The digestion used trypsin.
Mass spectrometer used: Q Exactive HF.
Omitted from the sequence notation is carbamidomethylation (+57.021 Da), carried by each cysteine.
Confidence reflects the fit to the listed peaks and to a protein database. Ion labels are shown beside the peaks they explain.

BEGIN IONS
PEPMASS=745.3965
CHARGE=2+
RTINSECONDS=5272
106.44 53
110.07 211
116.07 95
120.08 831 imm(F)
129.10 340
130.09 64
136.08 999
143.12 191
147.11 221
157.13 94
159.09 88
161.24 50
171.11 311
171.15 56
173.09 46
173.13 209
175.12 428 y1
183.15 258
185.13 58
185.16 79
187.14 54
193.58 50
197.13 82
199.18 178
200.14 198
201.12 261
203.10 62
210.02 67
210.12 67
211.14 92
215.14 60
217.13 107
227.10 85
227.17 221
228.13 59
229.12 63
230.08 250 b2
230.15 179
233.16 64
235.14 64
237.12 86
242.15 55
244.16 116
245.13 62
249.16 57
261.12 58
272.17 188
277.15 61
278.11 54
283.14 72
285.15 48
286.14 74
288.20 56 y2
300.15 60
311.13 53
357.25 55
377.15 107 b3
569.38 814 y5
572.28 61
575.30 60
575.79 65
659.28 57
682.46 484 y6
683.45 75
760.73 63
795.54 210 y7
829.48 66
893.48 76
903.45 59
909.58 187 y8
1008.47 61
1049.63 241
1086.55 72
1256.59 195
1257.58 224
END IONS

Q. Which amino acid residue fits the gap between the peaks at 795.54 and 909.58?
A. The spacing comes out at 114.04. That corresponds to asparagine (N), residue mass 114.04.

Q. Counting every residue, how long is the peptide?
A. It contains 13 residues.

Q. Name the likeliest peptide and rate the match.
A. {"NDFGM(ox)NIIPALLR": "99%"}

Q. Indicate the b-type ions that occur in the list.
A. b2 and b3.

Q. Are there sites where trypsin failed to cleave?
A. It has none.

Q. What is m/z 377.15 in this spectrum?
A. The peak at m/z 377.15 is b3: the first 3 residues (NDF), charge 1+.